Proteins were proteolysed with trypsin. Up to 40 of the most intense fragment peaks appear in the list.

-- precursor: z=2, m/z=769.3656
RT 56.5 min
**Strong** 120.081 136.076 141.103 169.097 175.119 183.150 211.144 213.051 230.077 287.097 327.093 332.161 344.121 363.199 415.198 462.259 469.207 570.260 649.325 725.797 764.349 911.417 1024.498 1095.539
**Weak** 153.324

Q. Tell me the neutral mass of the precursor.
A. It comes to 1536.717 Da, via (m/z − 1.00728) × 2.

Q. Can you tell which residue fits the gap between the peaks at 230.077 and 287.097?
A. The distance between the peaks is 57.020, which fits the residue mass of glycine (G), 57.021.

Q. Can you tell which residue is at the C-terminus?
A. That is arginine (R).

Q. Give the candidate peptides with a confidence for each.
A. NDGGVAIFDATNSTR
Assignment confidence: 99%

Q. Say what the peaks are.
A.
- 911.417: y_8
- 1095.539: y_10
- 230.077: b_2
- 344.121: b_4
- 649.325: y_6
- 764.349: y_7
- 1024.498: y_9
- 175.119: y_1
- 327.093: b_4-NH3
- 120.081: F immonium
- 287.097: b_3
- 363.199: y_3
- 213.051: b_2-NH3